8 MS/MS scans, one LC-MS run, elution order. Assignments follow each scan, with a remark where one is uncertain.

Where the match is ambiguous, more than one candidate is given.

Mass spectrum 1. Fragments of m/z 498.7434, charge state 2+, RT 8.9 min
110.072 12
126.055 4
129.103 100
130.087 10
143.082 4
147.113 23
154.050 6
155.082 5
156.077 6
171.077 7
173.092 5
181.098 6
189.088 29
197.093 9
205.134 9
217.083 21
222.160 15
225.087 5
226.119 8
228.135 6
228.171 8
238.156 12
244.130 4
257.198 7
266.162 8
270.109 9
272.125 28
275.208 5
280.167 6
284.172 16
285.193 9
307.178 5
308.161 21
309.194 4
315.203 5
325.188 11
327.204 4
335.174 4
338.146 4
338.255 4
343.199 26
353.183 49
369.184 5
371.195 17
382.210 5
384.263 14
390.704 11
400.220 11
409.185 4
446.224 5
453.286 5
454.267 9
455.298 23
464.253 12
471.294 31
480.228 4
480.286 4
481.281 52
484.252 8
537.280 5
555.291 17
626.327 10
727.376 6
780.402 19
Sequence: SEAT(-h2o)AAAEHK (very low)
Peak labels: 110.072 imm(H); 129.103 y1-H2O; 130.087 y1-NH3; 147.113 y1; 189.088 a2; 217.083 b2; 226.119 internal AT(-h2o)A; 266.162 y2-H2O; 270.109 b3-H2O; 272.125 internal AAE; 284.172 y2; 338.146 internal AEH; 390.704 y8²⁺; 409.185 internal AAEH; 446.224 y9-H2O²⁺; 484.252 y4; 537.280 y5-H2O; 555.291 y5; 626.327 y6; 780.402 y8

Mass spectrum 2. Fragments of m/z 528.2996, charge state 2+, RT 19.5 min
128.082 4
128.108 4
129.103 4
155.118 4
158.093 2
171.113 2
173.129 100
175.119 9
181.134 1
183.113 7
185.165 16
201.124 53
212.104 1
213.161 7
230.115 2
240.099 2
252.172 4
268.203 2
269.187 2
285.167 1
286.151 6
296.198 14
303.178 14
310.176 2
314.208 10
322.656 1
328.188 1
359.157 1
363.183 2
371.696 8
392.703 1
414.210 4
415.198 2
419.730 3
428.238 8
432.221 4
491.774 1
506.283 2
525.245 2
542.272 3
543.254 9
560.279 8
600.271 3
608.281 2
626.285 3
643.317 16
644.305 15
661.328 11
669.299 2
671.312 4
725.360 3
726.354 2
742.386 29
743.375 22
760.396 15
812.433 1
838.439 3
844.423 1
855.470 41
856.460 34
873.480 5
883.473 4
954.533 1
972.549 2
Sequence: no confident match

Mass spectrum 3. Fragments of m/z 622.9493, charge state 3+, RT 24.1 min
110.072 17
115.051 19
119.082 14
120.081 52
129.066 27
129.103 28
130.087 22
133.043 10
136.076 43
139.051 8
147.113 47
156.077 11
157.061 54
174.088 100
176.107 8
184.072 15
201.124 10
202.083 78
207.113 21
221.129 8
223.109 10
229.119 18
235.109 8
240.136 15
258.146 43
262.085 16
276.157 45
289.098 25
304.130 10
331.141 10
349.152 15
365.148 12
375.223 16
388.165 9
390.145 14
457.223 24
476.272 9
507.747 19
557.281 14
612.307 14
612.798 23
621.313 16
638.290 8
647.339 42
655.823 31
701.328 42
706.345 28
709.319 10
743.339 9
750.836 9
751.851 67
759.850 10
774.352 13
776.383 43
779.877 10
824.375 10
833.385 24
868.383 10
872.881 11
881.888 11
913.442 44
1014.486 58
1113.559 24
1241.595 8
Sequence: unknown

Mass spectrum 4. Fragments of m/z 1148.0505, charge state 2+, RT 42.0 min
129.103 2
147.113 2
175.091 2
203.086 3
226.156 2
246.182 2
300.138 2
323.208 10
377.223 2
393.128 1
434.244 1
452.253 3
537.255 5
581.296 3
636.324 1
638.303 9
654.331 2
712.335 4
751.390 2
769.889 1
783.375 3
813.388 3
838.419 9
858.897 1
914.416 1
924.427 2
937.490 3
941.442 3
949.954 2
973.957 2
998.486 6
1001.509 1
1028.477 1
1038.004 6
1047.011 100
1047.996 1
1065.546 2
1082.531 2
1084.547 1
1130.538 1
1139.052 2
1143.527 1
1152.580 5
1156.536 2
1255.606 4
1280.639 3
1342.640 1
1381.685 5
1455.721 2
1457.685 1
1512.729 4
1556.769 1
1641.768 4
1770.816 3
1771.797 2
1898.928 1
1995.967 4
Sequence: MAPPKEEMTQSQVSITC(cam)MVK (high)
Bonds covered: 19 of 19 | Termini: one end was not made by the enzyme
Peak labels: 129.103 y1-H2O; 147.113 y1; 175.091 a2; 203.086 b2; 226.156 internal PK; 246.182 y2; 300.138 b3; 323.208 internal PPK; 377.223 y3; 393.128 internal TC(cam)M; 452.253 internal PPKE; 537.255 y4; 581.296 internal PPKEE; 636.324 b6-H2O; 638.303 y5; 654.331 b6; 712.335 internal PPKEEM; 751.390 y6; 783.375 b7; 838.419 y7; 914.416 b8; 937.490 y8; 941.442 y16-NH3²⁺; 949.954 y16²⁺; 998.486 y17²⁺; 1038.004 y18-H2O²⁺; 1047.011 y18²⁺; 1065.546 y9; 1082.531 y19²⁺; 1139.052 precursor-H2O²⁺; 1143.527 b10; 1152.580 y10; 1280.639 y11; 1381.685 y12; 1457.685 b13; 1512.729 y13; 1641.768 y14; 1770.816 y15; 1995.967 y17

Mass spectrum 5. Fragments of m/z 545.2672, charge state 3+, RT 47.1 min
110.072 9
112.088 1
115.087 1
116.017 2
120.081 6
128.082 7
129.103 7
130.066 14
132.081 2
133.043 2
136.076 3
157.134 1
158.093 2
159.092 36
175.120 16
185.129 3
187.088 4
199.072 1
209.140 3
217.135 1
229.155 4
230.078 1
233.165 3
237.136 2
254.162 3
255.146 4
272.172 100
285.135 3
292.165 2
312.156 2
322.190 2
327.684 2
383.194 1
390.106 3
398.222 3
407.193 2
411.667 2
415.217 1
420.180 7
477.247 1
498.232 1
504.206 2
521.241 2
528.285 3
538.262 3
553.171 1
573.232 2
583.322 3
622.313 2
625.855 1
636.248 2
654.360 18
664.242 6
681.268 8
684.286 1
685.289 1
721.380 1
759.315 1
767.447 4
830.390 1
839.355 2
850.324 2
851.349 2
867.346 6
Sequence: KYDNC(cam)WLALTD(-h2o)PR (low) / KYDNC(cam)WLALT(-h2o)DPR (low)
Peak labels, taking the likeliest candidate: 112.088 imm(R-NH3); 133.043 imm(C(cam)); 136.076 imm(Y); 157.134 internal LA-CO; 158.093 y1-NH3; 159.092 imm(W); 175.120 y1; 185.129 internal LA; 199.072 internal TD(-h2o); 230.078 internal DN; 254.162 y2-H2O; 255.146 y2-NH3; 272.172 y2; 292.165 b2; 312.156 internal LTD(-h2o); 327.684 y6²⁺; 383.194 internal ALTD(-h2o); 390.106 internal DNC(cam); 407.193 b3; 504.206 b4-NH3; 521.241 b4; 553.171 internal YDNC(cam); 583.322 y5; 654.360 y6; 664.242 b5-NH3; 681.268 b5; 767.447 y7; 839.355 a6; 850.324 b6-NH3; 867.346 b6

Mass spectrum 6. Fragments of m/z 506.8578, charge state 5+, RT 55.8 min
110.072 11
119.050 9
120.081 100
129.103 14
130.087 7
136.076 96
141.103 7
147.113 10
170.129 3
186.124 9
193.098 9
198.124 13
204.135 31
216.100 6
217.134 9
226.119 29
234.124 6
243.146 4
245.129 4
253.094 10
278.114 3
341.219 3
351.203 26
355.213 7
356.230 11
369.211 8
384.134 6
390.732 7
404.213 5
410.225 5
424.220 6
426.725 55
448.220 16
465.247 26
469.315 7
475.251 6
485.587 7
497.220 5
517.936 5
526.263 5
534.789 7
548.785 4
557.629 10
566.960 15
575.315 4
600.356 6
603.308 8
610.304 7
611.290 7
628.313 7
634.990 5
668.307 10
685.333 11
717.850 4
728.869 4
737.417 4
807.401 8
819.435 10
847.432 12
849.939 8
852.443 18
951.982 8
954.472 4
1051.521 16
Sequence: (cam)-GKIIMHDPFAMRPFFGYNFGK (very low) / GK(cam)IIMHDPFAMRPFFGYNFGK (very low)
Peak labels, taking the likeliest candidate: 110.072 imm(H); 120.081 imm(F); 129.103 y1-H2O; 130.087 y1-NH3; 136.076 imm(Y); 147.113 y1; 186.124 y2-H2O; 204.135 y2; 217.134 internal PF-CO; 226.119 b2-NH3; 243.146 b2; 245.129 internal PF; 253.094 internal HD; 278.114 internal YN; 351.203 y3; 356.230 b3; 369.211 b6²⁺; 384.134 internal MHD; 426.725 b7²⁺; 448.220 y4-NH3; 465.247 y4; 469.315 b4; 475.251 b8²⁺; 485.587 b12³⁺; 497.220 internal IMHD; 517.936 b13³⁺; 548.785 b9²⁺; 566.960 b14³⁺; 600.356 b5; 603.308 internal PFAMR; 611.290 y5-NH3; 628.313 y5; 634.990 b16³⁺; 668.307 y6-NH3; 685.333 y6; 717.850 y12²⁺; 737.417 b6; 849.939 b14²⁺; 852.443 b7; 951.982 b16²⁺

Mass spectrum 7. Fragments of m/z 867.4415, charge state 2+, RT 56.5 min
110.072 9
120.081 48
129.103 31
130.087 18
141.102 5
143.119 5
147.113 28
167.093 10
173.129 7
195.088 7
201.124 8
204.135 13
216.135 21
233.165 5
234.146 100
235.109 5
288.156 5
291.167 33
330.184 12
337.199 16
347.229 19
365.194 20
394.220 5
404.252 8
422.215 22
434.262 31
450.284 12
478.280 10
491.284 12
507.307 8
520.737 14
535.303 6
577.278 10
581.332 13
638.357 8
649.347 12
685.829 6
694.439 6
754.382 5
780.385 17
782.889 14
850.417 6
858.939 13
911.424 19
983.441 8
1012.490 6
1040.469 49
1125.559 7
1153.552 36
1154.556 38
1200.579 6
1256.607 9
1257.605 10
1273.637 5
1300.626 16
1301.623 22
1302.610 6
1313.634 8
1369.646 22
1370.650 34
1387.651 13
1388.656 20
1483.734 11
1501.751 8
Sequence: GLGHINM(cam)MELFSISK (very low) / GLGH(cam)INMMELFSISK (very low)
Peak labels, taking the likeliest candidate: 110.072 imm(H); 120.081 imm(F); 129.103 y1-H2O; 130.087 y1-NH3; 143.119 a2; 147.113 y1; 167.093 internal GH-CO; 173.129 internal SI-CO; 195.088 internal GH; 201.124 internal SI; 216.135 y2-H2O; 234.146 y2; 235.109 internal FS; 288.156 internal SIS; 337.199 a4; 347.229 y3; 365.194 b4; 422.215 internal GHIN; 434.262 y4; 450.284 a5; 478.280 b5; 520.737 b9²⁺; 577.278 b10²⁺; 581.332 y5; 780.385 b7; 911.424 b8; 1040.469 b9; 1125.559 a10; 1153.552 b10; 1154.556 b10+i; 1256.607 y10; 1257.605 y10+i; 1300.626 b11; 1301.623 b11+i; 1369.646 b12-H2O; 1370.650 b12-H2O+i; 1387.651 b12; 1388.656 b12+i

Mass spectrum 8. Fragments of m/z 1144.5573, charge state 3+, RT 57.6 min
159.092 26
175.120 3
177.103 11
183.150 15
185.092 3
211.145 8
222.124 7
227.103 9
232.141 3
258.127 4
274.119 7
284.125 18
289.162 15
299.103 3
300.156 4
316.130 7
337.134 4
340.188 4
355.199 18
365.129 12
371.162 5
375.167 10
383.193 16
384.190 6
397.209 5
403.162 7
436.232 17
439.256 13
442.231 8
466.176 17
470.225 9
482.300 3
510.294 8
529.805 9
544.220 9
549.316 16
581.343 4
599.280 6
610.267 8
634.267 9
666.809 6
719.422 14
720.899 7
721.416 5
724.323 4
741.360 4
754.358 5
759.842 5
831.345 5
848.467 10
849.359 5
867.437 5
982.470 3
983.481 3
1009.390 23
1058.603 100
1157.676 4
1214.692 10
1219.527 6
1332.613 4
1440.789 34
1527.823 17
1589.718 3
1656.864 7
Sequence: (cam)-FC(cam)TPASQC(cam)PIIDAAWESPEGVPIEGIIFGGR (medium)
Peak labels: 159.092 imm(W); 175.120 y1; 177.103 a1; 183.150 internal PI-CO; 185.092 internal SP; 211.145 internal PI; 227.103 internal PE; 232.141 y2; 284.125 internal PEG; 289.162 y3; 300.156 internal IDA; 316.130 internal WE; 337.134 a2; 340.188 internal PIE; 365.129 b2; 383.193 internal PEGV; 384.190 internal PASQ; 397.209 internal PIEG; 403.162 internal WES; 436.232 y4; 439.256 internal PIID; 466.176 b3; 510.294 internal PIIDA; 529.805 y10²⁺; 544.220 internal PASQC(cam); 549.316 y5; 634.267 b5; 719.422 y7; 720.899 y14²⁺; 831.345 b7-H2O; 848.467 y8; 849.359 b7; 1009.390 b8; 1058.603 y10; 1157.676 y11; 1214.692 y12; 1219.527 b10; 1332.613 b11; 1440.789 y14; 1527.823 y15; 1589.718 b14; 1656.864 y16

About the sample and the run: Sample source (organism): Homo sapiens. Proteolytic enzyme: trypsin. Spectra from Q Exactive, fragmentation method HCD.